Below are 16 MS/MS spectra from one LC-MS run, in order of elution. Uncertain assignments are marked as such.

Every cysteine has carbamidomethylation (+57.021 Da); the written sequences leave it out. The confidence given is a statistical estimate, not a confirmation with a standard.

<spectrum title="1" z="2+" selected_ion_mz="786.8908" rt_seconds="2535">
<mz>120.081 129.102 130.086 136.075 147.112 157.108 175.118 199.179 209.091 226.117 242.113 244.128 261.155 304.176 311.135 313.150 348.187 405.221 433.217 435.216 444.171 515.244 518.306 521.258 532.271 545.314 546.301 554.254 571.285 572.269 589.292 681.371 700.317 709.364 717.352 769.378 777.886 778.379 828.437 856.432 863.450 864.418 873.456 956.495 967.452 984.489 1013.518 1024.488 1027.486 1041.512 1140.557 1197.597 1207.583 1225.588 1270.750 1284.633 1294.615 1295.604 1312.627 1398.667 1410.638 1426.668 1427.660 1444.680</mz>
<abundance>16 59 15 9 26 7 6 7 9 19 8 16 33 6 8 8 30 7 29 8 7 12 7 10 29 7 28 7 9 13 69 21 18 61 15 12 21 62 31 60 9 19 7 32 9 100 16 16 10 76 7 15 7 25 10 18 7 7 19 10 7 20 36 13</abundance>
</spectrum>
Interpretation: RFELYFQGPSSNK, 0.99
Explained peaks:
147.112  y1
261.155  y2
348.187  y3
435.216  y4
532.271  y5
589.292  y6
717.352  y7
864.418  y8
1027.486  y9
1140.557  y10
304.176  b2
433.217  b3
546.301  b4
709.364  b5
856.432  b6
984.489  b7
1041.512  b8
521.258  b8^2+
1225.588  b10
1312.627  b11
1426.668  b12
129.102  y1-H2O
130.086  y1-NH3
244.128  y2-NH3
515.244  y5-NH3
571.285  y6-H2O
572.269  y6-NH3
700.317  y7-NH3
1398.667  y12-H2O
1024.488  b8-NH3
1207.583  b10-H2O
1294.615  b11-H2O
1295.604  b11-NH3
405.221  a3
518.306  a4
681.371  a5
828.437  a6
956.495  a7
1013.518  a8
1197.597  a10
1284.633  a11
777.886  p-H2O^2+
778.379  p-NH3^2+
242.113  GPS internal
311.135  YF internal
120.081  immonium F
136.075  immonium Y

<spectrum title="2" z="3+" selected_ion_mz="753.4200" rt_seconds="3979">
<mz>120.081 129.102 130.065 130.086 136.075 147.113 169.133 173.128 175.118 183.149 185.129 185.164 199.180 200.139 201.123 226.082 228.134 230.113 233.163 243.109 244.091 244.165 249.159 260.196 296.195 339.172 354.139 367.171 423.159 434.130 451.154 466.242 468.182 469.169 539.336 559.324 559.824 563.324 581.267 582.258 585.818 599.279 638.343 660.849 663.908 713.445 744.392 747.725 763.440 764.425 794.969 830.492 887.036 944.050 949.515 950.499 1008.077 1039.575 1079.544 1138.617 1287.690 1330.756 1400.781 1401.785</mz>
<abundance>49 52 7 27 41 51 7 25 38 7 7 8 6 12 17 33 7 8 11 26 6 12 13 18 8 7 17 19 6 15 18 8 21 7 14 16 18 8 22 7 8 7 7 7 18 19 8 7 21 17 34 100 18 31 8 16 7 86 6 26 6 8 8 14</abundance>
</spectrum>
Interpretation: ENQNIAYVSLRPAQTTVLIK, 0.90
Explained peaks:
147.113  y1
260.196  y2
663.908  y12^2+
713.445  y13^2+
794.969  y14^2+
830.492  y15^2+
887.036  y16^2+
944.050  y17^2+
1008.077  y18^2+
244.091  b2
599.279  b5
129.102  y1-H2O
130.086  y1-NH3
226.082  b2-H2O
354.139  b3-H2O
468.182  b4-H2O
469.169  b4-NH3
581.267  b5-H2O
582.258  b5-NH3
173.128  SL-CO internal
185.129  IA internal
200.139  NI-CO internal
201.123  SL internal
228.134  NI internal
230.113  QT internal
243.109  NQ internal
136.075  immonium Y

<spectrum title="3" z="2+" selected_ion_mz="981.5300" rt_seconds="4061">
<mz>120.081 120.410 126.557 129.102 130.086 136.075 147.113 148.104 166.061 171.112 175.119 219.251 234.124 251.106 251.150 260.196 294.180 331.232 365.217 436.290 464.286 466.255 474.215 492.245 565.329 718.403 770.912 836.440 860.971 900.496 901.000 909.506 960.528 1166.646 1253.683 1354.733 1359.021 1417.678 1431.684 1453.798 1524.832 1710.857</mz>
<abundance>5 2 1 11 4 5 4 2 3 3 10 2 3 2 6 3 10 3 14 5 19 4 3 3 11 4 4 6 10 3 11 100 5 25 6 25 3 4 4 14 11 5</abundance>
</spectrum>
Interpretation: (carb)-TPPVAVTSPITHTAQSALK, 0.99
Explained peaks:
147.113  y1
260.196  y2
331.232  y3
718.403  y7
1166.646  y11
1253.683  y12
1354.733  y13
1453.798  y14
1524.832  y15
860.971  y17^2+
909.506  y18^2+
129.102  y1-H2O
130.086  y1-NH3
900.496  y18-H2O^2+
901.000  y18-NH3^2+
171.112  VA internal
294.180  PPV internal
365.217  PPVA internal
464.286  PPVAV internal
565.329  PPVAVT internal

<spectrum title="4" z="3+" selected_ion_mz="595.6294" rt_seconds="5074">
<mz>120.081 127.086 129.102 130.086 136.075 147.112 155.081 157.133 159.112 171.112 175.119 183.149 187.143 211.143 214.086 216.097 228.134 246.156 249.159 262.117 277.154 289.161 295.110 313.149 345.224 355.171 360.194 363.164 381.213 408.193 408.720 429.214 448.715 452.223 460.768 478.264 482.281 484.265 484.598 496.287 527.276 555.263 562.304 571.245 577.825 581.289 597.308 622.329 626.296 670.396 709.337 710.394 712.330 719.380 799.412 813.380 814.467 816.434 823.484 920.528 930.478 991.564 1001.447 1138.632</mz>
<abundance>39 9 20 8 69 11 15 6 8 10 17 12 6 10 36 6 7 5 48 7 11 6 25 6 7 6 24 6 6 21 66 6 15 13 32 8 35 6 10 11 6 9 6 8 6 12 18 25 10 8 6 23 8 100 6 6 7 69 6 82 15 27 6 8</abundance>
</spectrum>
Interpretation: FM(ox)LFATQNPPGLYGGR, 0.99
Explained peaks:
175.119  y1
289.161  y3
452.223  y4
622.329  y6
719.380  y7
360.194  y7^2+
816.434  y8
408.720  y8^2+
930.478  y9
295.110  b2
408.193  b3
555.263  b4
626.296  b5
799.412  y8-NH3
562.304  b5-CH4SO
709.337  b6-H2O
127.086  PG-CO internal
155.081  PG internal
171.112  GL internal
249.159  LY-CO internal
277.154  LY internal
120.081  immonium F
136.075  immonium Y

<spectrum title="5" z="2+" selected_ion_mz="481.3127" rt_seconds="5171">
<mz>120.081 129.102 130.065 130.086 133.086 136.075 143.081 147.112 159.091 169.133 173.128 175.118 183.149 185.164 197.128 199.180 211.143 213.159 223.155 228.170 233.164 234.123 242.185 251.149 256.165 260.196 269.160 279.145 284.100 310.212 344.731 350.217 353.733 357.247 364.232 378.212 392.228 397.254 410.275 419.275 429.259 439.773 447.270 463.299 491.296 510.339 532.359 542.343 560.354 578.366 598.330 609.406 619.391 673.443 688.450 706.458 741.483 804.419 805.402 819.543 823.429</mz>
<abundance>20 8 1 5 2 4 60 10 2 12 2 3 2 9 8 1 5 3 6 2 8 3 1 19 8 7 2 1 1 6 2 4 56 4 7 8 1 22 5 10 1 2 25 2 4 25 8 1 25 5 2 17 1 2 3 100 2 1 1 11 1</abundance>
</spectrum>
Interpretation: (carb)-VLPVLHLK, 0.99
Explained peaks:
147.112  y1
260.196  y2
397.254  y3
510.339  y4
609.406  y5
706.458  y6
353.733  y6^2+
819.543  y7
410.275  y7^2+
143.081  b1
256.165  b2
129.102  y1-H2O
130.086  y1-NH3
242.185  y2-H2O
228.170  a2
169.133  PV-CO internal
183.149  LP-CO internal
185.164  VL-CO internal
197.128  PV internal
211.143  LP internal
213.159  VL internal
223.155  LH-CO internal
251.149  LH internal
310.212  LPV internal
350.217  VLH internal
364.232  LHL internal
447.270  PVLH internal
463.299  VLHL internal
560.354  PVLHL internal

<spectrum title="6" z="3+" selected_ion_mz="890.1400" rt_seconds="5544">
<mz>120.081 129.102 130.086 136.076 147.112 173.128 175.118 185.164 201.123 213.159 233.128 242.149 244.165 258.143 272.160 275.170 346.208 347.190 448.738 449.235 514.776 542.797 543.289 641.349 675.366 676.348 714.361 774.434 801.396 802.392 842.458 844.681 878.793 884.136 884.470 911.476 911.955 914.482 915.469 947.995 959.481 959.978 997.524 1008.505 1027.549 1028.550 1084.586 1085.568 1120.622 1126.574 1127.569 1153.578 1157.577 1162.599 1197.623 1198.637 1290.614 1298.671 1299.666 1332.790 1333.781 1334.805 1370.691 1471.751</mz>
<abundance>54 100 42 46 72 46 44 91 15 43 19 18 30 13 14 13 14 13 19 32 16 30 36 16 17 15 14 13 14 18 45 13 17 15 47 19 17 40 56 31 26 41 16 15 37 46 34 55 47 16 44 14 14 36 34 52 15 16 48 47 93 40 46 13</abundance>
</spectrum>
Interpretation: RQ(deam)FPNASLIGLTATATNHVLTDAQK, 0.60; RQFPN(deam)ASLIGLTATATNHVLTDAQK, 0.25; RQFPNASLIGLTATATN(deam)HVLTDAQK, 0.10
Explained peaks, assuming the first:
147.112  y1
275.170  y2
346.208  y3
675.366  y6
774.434  y7
911.476  y8
1126.574  y10
1197.623  y11
1298.671  y12
802.392  b7
915.469  b8
1028.550  b9
514.776  b9^2+
1085.568  b10
543.289  b10^2+
1198.637  b11
947.995  b18^2+
997.524  b19^2+
129.102  y1-H2O
130.086  y1-NH3
258.143  y2-NH3
1008.505  y9-NH3
676.348  y13-H2O^2+
449.235  b8-H2O^2+
641.349  b12-H2O^2+
1153.578  b22-NH3^2+
884.136  p-H2O^3+
884.470  p-NH3^3+
272.160  ASL internal
120.081  immonium F

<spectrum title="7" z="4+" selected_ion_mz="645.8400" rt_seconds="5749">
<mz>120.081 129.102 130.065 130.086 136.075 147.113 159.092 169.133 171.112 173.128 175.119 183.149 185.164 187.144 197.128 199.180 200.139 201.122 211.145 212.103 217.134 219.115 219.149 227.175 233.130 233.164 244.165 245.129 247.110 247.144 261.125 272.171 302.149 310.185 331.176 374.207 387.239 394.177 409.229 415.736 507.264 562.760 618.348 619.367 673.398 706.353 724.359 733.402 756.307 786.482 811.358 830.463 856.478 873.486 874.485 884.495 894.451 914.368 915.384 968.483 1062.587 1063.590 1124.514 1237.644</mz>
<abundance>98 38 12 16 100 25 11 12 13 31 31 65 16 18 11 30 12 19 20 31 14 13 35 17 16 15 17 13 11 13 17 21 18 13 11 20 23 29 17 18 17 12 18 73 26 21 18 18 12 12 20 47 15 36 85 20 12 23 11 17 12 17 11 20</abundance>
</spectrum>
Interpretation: FVM(ox)LLPSSTHTIPFYPNPLHPR, 0.90
Explained peaks:
175.119  y1
272.171  y2
409.229  y3
619.367  y5
310.185  y5^2+
733.402  y6
830.463  y7
415.736  y7^2+
1237.644  y10
247.144  b2
394.177  b3
507.264  b4
219.149  a2
374.207  M(ox)LL internal
120.081  immonium F
136.075  immonium Y

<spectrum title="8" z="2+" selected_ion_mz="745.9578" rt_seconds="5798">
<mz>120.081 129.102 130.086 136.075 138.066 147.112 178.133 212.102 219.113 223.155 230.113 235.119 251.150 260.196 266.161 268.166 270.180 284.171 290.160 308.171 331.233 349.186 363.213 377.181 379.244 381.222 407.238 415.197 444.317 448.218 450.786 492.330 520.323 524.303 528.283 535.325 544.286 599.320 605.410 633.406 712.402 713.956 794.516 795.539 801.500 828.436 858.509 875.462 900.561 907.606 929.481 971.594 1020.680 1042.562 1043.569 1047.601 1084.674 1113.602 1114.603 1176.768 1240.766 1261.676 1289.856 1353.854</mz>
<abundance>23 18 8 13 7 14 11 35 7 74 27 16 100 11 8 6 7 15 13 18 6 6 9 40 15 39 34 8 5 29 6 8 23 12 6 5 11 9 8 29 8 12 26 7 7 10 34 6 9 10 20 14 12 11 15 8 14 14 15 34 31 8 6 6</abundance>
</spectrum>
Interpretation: HLGVILPAVM(ox)LALK, 0.99
Explained peaks:
147.112  y1
260.196  y2
331.233  y3
444.317  y4
858.509  y8
971.594  y9
1084.674  y10
1240.766  y12
1353.854  y13
251.150  b2
308.171  b3
407.238  b4
520.323  b5
633.406  b6
801.500  b8
900.561  b9
450.786  b9^2+
1047.601  b10
524.303  b10^2+
129.102  y1-H2O
130.086  y1-NH3
794.516  y8-CH4SO
1020.680  y10-CH4SO
1176.768  y12-CH4SO
1289.856  y13-CH4SO
290.160  b3-H2O
223.155  a2
379.244  a4
492.330  a5
605.410  a6
713.956  p-CH4SO^2+
268.166  PAV internal
270.180  LGV internal
415.197  PAVM(ox) internal
528.283  PAVM(ox)L internal
599.320  PAVM(ox)LA internal

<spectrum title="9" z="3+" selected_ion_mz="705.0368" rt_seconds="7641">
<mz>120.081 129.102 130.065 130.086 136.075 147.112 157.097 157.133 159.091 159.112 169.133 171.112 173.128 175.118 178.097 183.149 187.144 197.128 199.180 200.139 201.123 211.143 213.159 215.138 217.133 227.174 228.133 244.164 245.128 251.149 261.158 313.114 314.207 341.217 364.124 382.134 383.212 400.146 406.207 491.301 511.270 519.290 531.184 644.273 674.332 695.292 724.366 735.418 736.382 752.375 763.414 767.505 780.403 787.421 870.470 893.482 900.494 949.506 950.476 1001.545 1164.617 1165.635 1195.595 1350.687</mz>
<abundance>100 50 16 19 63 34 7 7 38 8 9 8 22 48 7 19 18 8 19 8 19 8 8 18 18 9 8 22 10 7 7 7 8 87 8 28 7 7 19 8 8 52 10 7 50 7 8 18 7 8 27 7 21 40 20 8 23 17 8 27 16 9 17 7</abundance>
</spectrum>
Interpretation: (ac)-YSLLPFWYTLLYQAHR, 0.90
Explained peaks:
175.118  y1
383.212  y3
511.270  y4
674.332  y5
787.421  y6
900.494  y7
1001.545  y8
1164.617  y9
1350.687  y10
1195.595  b9-H2O
173.128  SL-CO internal
183.149  LP-CO internal
187.144  TL-CO internal
197.128  TL-H2O internal
199.180  LL-CO internal
201.123  SL internal
211.143  LP internal
215.138  TL internal
217.133  PF-CO internal
227.174  LL internal
245.128  PF internal
314.207  SLL internal
120.081  immonium F
136.075  immonium Y
159.091  immonium W

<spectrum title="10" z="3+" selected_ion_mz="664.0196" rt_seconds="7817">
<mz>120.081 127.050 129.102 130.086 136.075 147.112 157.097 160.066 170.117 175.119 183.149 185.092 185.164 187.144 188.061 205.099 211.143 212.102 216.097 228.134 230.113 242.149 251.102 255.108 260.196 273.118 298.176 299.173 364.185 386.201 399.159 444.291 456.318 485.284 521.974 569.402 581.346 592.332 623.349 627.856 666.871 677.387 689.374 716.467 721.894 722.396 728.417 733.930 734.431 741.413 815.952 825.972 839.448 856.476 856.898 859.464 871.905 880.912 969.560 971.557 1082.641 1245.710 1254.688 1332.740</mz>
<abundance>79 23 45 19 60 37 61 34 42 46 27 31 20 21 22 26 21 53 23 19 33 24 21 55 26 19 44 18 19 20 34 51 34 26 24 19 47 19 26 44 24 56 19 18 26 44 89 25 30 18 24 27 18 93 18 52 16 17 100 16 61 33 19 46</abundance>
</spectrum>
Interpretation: (carb)-TQSGLQSYLLQFHGLVR, 0.99
Explained peaks:
175.119  y1
444.291  y4
581.346  y5
728.417  y6
856.476  y7
969.560  y8
485.284  y8^2+
1082.641  y9
1245.710  y10
1332.740  y11
666.871  y11^2+
815.952  y14^2+
859.464  y15^2+
273.118  b2
839.448  y7-NH3
721.894  y12-H2O^2+
255.108  b2-H2O
399.159  b4-H2O
216.097  QS internal
242.149  LQ internal
251.102  SY internal
364.185  SYL internal
386.201  QSGL internal
120.081  immonium F
136.075  immonium Y
722.396  y12-H2O^2+ iso1

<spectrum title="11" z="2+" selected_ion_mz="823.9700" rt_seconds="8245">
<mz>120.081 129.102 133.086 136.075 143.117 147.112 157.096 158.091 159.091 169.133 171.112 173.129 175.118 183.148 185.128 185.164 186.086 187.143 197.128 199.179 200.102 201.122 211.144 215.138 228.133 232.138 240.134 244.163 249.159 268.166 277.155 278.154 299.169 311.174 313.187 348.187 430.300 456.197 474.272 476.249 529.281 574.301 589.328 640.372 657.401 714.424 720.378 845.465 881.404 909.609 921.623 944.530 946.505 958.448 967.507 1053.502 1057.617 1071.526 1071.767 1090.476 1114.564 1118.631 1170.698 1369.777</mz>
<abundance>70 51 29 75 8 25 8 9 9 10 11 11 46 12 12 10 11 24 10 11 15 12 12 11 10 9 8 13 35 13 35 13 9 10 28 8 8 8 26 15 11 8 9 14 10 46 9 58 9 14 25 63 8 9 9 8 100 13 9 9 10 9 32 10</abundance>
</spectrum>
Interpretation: YLAQIIVMGVQVVGR as its M+1 isotope, 0.90
Explained peaks:
175.118  y1
232.138  y2
657.401  y6
714.424  y7
845.465  y8
944.530  y9
1057.617  y10
1170.698  y11
1369.777  y13
277.155  b2
348.187  b3
476.249  b4
589.328  b5
158.091  y1-NH3
640.372  y6-NH3
249.159  a2
129.102  GV-CO internal
157.096  GV internal
185.128  LA internal
200.102  AQ internal
228.133  VQ internal
313.187  LAQ internal
136.075  immonium Y

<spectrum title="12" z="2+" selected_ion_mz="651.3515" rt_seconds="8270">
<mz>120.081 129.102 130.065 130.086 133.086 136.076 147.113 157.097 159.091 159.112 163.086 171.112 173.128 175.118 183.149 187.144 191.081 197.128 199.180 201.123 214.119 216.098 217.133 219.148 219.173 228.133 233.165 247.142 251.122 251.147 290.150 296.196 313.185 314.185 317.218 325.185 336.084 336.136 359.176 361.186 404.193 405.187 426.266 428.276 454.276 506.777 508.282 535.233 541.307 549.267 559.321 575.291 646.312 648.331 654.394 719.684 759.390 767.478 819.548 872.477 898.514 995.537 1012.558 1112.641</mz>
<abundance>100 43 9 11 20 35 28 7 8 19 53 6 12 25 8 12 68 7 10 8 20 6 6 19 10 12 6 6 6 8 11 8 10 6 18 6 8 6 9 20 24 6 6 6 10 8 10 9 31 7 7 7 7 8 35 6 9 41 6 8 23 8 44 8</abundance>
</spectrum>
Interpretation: (carb)-FVNMLLSHGIK, 0.99
Explained peaks:
147.113  y1
317.218  y3
454.276  y4
541.307  y5
654.394  y6
767.478  y7
898.514  y8
1012.558  y9
506.777  y9^2+
191.081  b1
290.150  b2
404.193  b3
535.233  b4
129.102  y1-H2O
130.086  y1-NH3
995.537  y9-NH3
163.086  a1
171.112  GI internal
173.128  LS-CO internal
201.123  LS internal
214.119  VN internal
359.176  NML internal
120.081  immonium F

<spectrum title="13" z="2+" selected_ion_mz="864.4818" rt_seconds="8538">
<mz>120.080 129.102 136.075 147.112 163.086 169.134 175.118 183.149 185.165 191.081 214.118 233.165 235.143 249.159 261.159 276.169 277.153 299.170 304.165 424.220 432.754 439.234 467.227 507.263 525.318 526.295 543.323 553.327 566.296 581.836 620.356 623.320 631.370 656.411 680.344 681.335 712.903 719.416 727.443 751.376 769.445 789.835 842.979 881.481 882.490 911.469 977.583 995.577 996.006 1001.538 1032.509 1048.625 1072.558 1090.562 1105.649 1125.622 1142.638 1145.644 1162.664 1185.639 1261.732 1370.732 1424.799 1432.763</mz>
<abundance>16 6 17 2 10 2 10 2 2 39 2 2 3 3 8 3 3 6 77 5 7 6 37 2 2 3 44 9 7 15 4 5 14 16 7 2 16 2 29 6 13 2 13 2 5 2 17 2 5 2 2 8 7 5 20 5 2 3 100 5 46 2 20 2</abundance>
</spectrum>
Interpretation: (carb)-FLYVGGALHALPTGLR, 0.99
Explained peaks:
175.118  y1
543.323  y5
656.411  y6
727.443  y7
432.754  y8^2+
977.583  y9
1048.625  y10
1105.649  y11
553.327  y11^2+
1162.664  y12
581.836  y12^2+
1261.732  y13
631.370  y13^2+
1424.799  y14
712.903  y14^2+
769.445  y15^2+
191.081  b1
304.165  b2
467.227  b3
566.296  b4
623.320  b5
680.344  b6
751.376  b7
1072.558  b10
1185.639  b11
525.318  y5-H2O
526.295  y5-NH3
1145.644  y12-NH3
163.086  a1
276.169  a2
439.234  a3
214.118  VGG internal
249.159  LY-CO internal
277.153  LY internal
299.170  GGAL internal
120.080  immonium F
136.075  immonium Y

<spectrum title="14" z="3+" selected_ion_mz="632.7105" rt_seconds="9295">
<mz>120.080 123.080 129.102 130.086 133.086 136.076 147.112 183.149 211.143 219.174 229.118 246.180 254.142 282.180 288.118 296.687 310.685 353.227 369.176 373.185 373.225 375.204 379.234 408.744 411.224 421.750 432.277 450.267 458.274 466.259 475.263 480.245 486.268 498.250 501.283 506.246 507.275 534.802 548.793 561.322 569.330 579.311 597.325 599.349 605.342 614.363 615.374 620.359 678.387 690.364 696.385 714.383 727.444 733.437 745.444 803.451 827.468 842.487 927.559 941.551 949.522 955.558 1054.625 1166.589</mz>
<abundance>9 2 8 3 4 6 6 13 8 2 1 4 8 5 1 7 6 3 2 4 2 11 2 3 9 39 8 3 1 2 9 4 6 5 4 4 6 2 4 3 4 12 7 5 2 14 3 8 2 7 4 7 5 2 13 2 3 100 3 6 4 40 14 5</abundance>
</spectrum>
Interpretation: KPFGAILN(deam)LVPLAESVVK, 0.99
Explained peaks:
147.112  y1
246.180  y2
432.277  y4
561.322  y5
745.444  y7
941.551  y9
373.225  b3
501.283  b5
614.363  b6
727.444  b7
842.487  b8
421.750  b8^2+
955.558  b9
1054.625  b10
129.102  y1-H2O
130.086  y1-NH3
827.468  y16-NH3^2+
927.559  a9
183.149  PL-CO internal
211.143  PL internal
229.118  LN(deam) internal
282.180  PLA internal
288.118  AES internal
373.185  PFGA internal
411.224  PLAE internal
486.268  PFGAI internal
498.250  PLAES internal
597.325  PLAESV internal
599.349  PFGAIL internal
120.080  immonium F

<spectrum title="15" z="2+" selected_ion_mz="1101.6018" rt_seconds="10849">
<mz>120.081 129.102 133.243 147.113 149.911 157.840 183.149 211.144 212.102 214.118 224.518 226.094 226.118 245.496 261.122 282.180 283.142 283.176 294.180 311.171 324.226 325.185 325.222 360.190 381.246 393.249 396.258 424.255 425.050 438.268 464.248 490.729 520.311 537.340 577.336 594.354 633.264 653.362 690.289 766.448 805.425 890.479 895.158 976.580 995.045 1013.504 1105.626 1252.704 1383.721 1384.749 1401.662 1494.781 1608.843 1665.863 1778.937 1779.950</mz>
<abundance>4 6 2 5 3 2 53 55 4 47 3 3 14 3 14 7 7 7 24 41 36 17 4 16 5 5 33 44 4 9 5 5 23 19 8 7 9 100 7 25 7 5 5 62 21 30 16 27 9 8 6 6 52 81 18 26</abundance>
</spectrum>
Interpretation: VNPILGPQMFQ(deam)PILPYVFK, 0.99
Explained peaks:
147.113  y1
294.180  y2
393.249  y3
653.362  y5
766.448  y6
976.580  y8
1105.626  y9
1252.704  y10
1383.721  y11
1608.843  y13
1665.863  y14
1778.937  y15
995.045  y17^2+
214.118  b2
311.171  b3
424.255  b4
537.340  b5
594.354  b6
129.102  y1-H2O
1494.781  y12-NH3
520.311  b5-NH3
577.336  b6-NH3
283.176  a3
396.258  a4
183.149  PI-CO internal
211.144  PI internal
212.102  NP internal
226.118  PQ internal
261.122  PY internal
324.226  PIL internal
325.185  NPI internal
360.190  PYV internal
381.246  PILG internal
438.268  NPIL internal
633.264  PQMFQ(deam) internal
120.081  immonium F
1779.950  y15 iso1

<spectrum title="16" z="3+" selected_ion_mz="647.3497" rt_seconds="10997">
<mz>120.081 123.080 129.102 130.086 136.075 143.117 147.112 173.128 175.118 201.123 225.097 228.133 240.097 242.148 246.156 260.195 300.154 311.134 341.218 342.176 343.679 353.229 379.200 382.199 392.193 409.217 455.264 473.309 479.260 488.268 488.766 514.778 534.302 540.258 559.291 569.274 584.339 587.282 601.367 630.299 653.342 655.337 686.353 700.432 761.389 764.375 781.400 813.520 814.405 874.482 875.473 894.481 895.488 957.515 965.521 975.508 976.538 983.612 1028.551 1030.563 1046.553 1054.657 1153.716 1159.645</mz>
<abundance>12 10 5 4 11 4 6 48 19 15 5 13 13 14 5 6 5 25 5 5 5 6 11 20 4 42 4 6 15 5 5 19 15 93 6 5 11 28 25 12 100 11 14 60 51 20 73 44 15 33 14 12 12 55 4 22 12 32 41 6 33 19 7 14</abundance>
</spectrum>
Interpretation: (pyro)-QQALSHILTALQIMYAR, 0.99
Explained peaks:
175.118  y1
246.156  y2
409.217  y3
540.258  y4
653.342  y5
781.400  y6
894.481  y7
965.521  y8
240.097  b2
311.134  b3
761.389  b7
874.482  b8
488.268  b9^2+
1046.553  b10
1159.645  b11
392.193  y3-NH3
764.375  y6-NH3
630.299  b6-H2O
957.515  b9-H2O
479.260  b9-H2O^2+
1028.551  b10-H2O
514.778  b10-H2O^2+
225.097  SH internal
242.148  LQ internal
136.075  immonium Y
488.766  b9^2+ iso1
895.488  y7 iso1
Probably co-isolated: SLPTTMGVVAGILVQNVLK [z=3] - y1 147.112, b2 201.123, y2 260.195, y4 473.309, y5 601.367, y6 700.432, y7 813.520, y10 1054.657

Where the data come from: Sample species: Homo sapiens. Sample conditions: run type: fraction series; strain: HEK293; material: cells; dose: 1 mg peptide; fraction: 06. Digestion protease: trypsin. Fragmentation was carried out by HCD.